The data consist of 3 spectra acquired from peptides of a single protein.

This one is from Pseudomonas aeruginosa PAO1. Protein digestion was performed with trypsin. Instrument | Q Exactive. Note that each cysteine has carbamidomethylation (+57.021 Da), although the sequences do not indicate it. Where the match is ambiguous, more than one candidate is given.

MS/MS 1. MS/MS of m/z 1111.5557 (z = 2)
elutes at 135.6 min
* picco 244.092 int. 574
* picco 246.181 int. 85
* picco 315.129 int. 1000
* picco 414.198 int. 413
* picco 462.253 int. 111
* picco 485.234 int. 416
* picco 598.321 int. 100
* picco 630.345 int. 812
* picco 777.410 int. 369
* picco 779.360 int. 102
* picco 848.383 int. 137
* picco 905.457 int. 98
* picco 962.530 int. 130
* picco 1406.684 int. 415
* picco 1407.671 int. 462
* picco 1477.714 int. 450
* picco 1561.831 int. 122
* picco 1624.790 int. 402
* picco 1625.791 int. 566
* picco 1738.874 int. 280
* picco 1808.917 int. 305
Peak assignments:
- 246.181: y2+ +VK
- 462.253: y4+ +SE
- 630.345: y6+ +PA
- 777.410: y7+ +F
- 962.530: y9+ +GK
- 1406.684: y13+
- 1477.714: y14+ +A
- 1624.790: y15+ +F
- 1808.917: y17+ +AL
- 244.092: b2+ +DQ
- 315.129: b3+ +A
- 414.198: b4+ +V
- 485.234: b5+ +A
- 598.321: b6+ +L
- 1625.791: y15+ iso1
Candidate: DQAVALFAGEEEGKFPASEVK [99%]

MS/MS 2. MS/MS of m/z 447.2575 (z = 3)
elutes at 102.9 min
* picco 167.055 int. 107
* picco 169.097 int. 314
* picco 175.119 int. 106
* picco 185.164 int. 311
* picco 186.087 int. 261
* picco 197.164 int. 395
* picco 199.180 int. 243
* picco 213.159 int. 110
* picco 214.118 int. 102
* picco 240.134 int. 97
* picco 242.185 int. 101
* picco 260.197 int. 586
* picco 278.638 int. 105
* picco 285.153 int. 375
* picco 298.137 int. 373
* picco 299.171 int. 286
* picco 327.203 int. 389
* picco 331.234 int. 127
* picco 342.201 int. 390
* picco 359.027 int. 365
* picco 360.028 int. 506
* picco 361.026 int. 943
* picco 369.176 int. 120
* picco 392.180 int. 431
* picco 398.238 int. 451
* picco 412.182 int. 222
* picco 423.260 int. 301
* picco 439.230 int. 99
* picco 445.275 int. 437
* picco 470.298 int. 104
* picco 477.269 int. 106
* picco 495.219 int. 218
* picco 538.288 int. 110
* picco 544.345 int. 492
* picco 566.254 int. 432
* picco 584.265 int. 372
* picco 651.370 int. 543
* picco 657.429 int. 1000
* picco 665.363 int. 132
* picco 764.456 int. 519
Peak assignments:
- 260.197: y2+ +IK
- 331.234: y3+ +A
- 445.275: y4+ +N
- 544.345: y5+ +V
- 657.429: y6+ +L
- 169.097: b2+ +AP
- 240.134: b3+ +A
- 369.176: b4+ +E
- 584.265: b6+ +NT
- 566.254: b6-H2O+
- 285.153: int VNA
- 298.137: int PAE
- 299.171: int NAI
- 327.203: int LVN
- 398.238: int LVNA
- 412.182: int PAEN
Candidate: APAENTVLVNAIK [99%]
Looks chimeric with: KLLDYLK, charge 2, m/z 446.78; its peaks: b2+ 242.185, y3+ 423.260, b4+ 470.298, y4+ 538.288, y5+ 651.370, y6+ 764.456

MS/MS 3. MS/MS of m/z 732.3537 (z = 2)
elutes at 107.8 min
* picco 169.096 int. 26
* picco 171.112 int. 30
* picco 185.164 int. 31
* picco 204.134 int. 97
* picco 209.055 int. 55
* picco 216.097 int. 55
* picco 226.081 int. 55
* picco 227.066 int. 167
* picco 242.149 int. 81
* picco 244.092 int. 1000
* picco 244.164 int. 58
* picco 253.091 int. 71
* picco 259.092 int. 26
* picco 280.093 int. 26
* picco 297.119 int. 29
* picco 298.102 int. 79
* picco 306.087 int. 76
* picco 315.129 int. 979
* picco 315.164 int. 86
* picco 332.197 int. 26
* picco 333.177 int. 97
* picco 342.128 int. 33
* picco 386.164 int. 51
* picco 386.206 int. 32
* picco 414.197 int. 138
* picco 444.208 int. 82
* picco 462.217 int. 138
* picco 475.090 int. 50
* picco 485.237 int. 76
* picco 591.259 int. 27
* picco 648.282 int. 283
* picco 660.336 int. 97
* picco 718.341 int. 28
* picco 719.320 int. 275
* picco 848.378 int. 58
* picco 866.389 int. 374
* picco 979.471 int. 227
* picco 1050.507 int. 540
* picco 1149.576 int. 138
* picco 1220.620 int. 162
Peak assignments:
- 204.134: y2+ +GK
- 333.177: y3+ +E
- 462.217: y4+ +E
- 591.259: y5+ +E
- 648.282: y6+ +G
- 719.320: y7+ +A
- 866.389: y8+ +F
- 979.471: y9+ +L
- 1050.507: y10+ +A
- 1149.576: y11+ +V
- 1220.620: y12+ +A
- 244.092: b2+ +DQ
- 315.129: b3+ +A
- 414.197: b4+ +V
- 485.237: b5+ +A
- 315.164: y3-H2O+
- 444.208: y4-H2O+
- 848.378: y8-H2O+
- 226.081: b2-H2O+
- 227.066: b2-NH3+
- 297.119: b3-H2O+
- 298.102: b3-NH3+
- 216.097: a2+
- 386.206: a4+
- 171.112: int AV
- 242.149: int AVA
- 259.092: int EE
- 332.197: int ALF
Candidate: DQAVALFAGEEEGK [99%]

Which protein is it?
Polyribonucleotide nucleotidyltransferase (pnp, Q9HV59).

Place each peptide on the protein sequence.
APAENTVLVNAIK (235-247), DQAVALFAGEEEGK (275-288), DQAVALFAGEEEGKFPASEVK (275-295).

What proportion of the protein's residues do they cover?
Residues covered: 34; residues in the protein: 701; coverage: 5%.